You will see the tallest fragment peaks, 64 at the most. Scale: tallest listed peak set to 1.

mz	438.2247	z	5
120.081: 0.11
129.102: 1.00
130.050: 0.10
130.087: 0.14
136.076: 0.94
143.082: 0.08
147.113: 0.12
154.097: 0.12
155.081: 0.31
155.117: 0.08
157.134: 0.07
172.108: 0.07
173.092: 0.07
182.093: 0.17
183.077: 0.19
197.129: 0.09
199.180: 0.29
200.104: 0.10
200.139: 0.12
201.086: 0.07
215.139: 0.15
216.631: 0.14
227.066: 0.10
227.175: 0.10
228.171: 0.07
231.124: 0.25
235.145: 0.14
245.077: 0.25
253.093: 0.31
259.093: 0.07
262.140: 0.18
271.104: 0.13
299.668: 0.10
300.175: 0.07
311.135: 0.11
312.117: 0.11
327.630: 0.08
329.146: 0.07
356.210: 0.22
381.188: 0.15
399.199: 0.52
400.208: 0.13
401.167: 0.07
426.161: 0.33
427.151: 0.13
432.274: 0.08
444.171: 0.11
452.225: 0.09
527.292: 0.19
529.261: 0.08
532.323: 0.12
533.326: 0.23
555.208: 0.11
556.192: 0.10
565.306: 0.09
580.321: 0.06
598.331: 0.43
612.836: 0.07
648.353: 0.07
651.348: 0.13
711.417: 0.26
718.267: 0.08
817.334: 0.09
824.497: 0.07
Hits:
  QAEDEYVKAAEEILAKHDK (99%)
Precursor error: +0.7 ppm | Share of listed intensity explained: 74% | Cleavages seen: 11 of 18 | Protein: ACB domain-containing protein (AA0117_g725, A0A177DVP9) | Position in protein: 80-98 | Measured neutral mass: 2186.087 Da | Residues the ladder does not order: Q1-A2, E5-K8, A9-E12
Fragment assignments:
120.081: 0.11 <unknown>
129.102: 1.00 <y1-H2O>
130.050: 0.10 <unknown>
130.087: 0.14 <y1-NH3>
136.076: 0.94 <imm Y>
143.082: 0.08 <AA internal>
147.113: 0.12 <y1>
154.097: 0.12 <unknown>
155.081: 0.31 <unknown>
155.117: 0.08 <unknown>
157.134: 0.07 <unknown>
172.108: 0.07 <a2>
173.092: 0.07 <AE-CO internal>
182.093: 0.17 <b2-H2O>
183.077: 0.19 <b2-NH3>
197.129: 0.09 <unknown>
199.180: 0.29 <IL-CO internal>
200.104: 0.10 <b2>
200.139: 0.12 <KA internal>
201.086: 0.07 <AE internal>
215.139: 0.15 <unknown>
216.631: 0.14 <unknown>
227.066: 0.10 <ED-H2O internal>
227.175: 0.10 <IL internal>
228.171: 0.07 <VK internal>
231.124: 0.25 <unknown>
235.145: 0.14 <unknown>
245.077: 0.25 <ED internal>
253.093: 0.31 <HD internal>
259.093: 0.07 <EE internal>
262.140: 0.18 <y2>
271.104: 0.13 <unknown>
299.668: 0.10 <y5(2+)>
300.175: 0.07 <unknown>
311.135: 0.11 <b3-H2O>
312.117: 0.11 <b3-NH3>
327.630: 0.08 <unknown>
329.146: 0.07 <b3>
356.210: 0.22 <y6(2+)>
381.188: 0.15 <y3-H2O>
399.199: 0.52 <y3>
400.208: 0.13 <unknown>
401.167: 0.07 <AAEE internal>
426.161: 0.33 <b4-H2O>
427.151: 0.13 <b4-NH3>
432.274: 0.08 <unknown>
444.171: 0.11 <b4>
452.225: 0.09 <AKHD internal>
527.292: 0.19 <y4>
529.261: 0.08 <unknown>
532.323: 0.12 <unknown>
533.326: 0.23 <unknown>
555.208: 0.11 <b5-H2O>
556.192: 0.10 <b5-NH3>
565.306: 0.09 <unknown>
580.321: 0.06 <y5-H2O>
598.331: 0.43 <y5>
612.836: 0.07 <y11(2+)>
648.353: 0.07 <unknown>
651.348: 0.13 <unknown>
711.417: 0.26 <y6>
718.267: 0.08 <b6-H2O>
817.334: 0.09 <b7-H2O>
824.497: 0.07 <y7>

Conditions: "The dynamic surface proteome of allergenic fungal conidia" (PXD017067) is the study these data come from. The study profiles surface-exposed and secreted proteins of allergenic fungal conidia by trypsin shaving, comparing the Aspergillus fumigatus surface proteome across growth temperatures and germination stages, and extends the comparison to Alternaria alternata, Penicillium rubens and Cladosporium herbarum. Experimental condition: organism: Alternaria alternata; material: resting conidia. Digestion protease: trypsin. MS/MS acquired on Q Exactive.